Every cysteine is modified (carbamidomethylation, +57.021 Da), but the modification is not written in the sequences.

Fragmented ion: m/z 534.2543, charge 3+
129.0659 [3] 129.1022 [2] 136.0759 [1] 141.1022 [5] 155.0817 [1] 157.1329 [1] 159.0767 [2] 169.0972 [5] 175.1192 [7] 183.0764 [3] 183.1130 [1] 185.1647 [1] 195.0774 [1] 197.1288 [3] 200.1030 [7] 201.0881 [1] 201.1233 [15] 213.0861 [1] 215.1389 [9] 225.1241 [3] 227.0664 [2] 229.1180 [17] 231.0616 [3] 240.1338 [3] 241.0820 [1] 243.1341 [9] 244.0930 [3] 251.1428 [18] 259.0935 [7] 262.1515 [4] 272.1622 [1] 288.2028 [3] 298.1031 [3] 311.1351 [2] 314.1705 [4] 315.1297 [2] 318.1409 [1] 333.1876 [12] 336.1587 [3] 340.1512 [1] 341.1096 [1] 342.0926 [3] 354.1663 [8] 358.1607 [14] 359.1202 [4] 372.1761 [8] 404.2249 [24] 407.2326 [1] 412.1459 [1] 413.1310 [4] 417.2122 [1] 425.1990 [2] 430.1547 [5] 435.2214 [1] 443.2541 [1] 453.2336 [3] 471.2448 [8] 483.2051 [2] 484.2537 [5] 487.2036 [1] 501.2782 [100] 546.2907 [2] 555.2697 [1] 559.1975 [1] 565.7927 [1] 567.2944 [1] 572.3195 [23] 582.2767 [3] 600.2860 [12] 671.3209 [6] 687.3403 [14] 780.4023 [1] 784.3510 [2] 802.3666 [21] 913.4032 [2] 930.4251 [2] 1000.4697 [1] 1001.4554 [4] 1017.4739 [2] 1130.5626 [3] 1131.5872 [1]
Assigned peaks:
141.1022: internal AP-28
159.0767: internal AS
169.0972: internal AP
175.1192: y1
183.0764: internal EA-18
200.1030: internal AQ
201.0881: internal EA
201.1233: a2
215.1389: internal EL-28
225.1241: internal EL-18
229.1180: b2
231.0616: internal DD
240.1338: internal APA
241.0820: internal EE-18
243.1341: internal EL
244.0930: internal QD
251.1428: y5^2
259.0935: internal EE
262.1515: y2
314.1705: internal LEA
315.1297: internal AQD
333.1876: y3
340.1512: b3-18
354.1663: internal EEL-18
358.1607: b3
359.1202: internal QDD
372.1761: internal EEL
404.2249: y4
430.1547: internal AQDD
453.2336: b4-18
471.2448: b4
484.2537: y5-17
501.2782: y5
572.3195: y6
582.2767: b5-18
600.2860: b5
671.3209: b6
687.3403: y7
784.3510: y8-18
802.3666: y8
913.4032: y9-17
930.4251: y9
1001.4554: y10
Candidate: VEELEAQDDAPAASR - 0.99
Mods: none; Molecular formula: C65H105N19O28; Monoisotopic mass: 1599.7376 Da; Precursor mass error: +2.1 ppm; Matched intensity: 86%; Bonds covered: 13 of 14; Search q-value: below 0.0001; From protein: SGTA homodimerisation domain-containing protein (SMACR_03770, A0A8S8ZHQ7); Taxon: Sordaria macrospora; Precursor neutral mass: 1599.741 Da; Order not shown by the fragments: V1-E2

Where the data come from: Taxon: Sordaria macrospora. Sample conditions: strain: R19027 (wild type); genotype: wild type; genome: PRJNA391581; material: mycelium; time: 7 days; medium: BMM liquid medium; method: trypsin digestion, pH 8. Peptides were generated by digestion with trypsin.